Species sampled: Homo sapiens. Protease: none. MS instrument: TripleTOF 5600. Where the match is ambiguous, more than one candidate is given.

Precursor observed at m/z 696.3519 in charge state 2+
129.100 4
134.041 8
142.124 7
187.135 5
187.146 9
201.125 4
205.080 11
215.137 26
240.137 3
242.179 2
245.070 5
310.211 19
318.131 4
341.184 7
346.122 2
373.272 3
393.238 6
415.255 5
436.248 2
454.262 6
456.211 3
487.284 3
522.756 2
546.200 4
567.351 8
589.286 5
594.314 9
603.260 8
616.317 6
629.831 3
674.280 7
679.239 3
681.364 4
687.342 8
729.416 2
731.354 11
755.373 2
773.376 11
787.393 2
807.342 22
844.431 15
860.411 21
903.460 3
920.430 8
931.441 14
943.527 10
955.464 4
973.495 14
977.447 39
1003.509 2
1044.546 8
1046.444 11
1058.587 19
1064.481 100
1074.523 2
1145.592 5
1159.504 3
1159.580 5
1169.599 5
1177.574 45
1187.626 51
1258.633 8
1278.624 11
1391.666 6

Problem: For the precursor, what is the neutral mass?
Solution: 1390.689 Da, which is the difference m/z − 1.00728 multiplied by 2.

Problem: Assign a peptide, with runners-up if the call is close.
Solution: {"LTISGLKTEDEAD": 0.99}

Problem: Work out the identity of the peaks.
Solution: 134.041 y1, 187.146 a2, 201.125 internal IS, 205.080 y2, 215.137 b2, 310.211 b3-18, 346.122 internal TED, 415.255 b4, 454.262 b5-18, 567.351 b6-18, 589.286 y11^2, 594.314 b11^2, 629.831 b12^2, 679.239 y6, 687.342 p-18^2, 807.342 y7, 920.430 y8, 943.527 b9, 977.447 y9, 1046.444 y10-18, 1058.587 b10, 1064.481 y10, 1159.580 y11-18, 1169.599 b11-18, 1177.574 y11, 1187.626 b11, 1258.633 b12, 1278.624 y12

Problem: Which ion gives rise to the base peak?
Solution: Peak at m/z 1064.481, assigned y10: the last 10 residues (SGLKTEDEAD), charge 1+.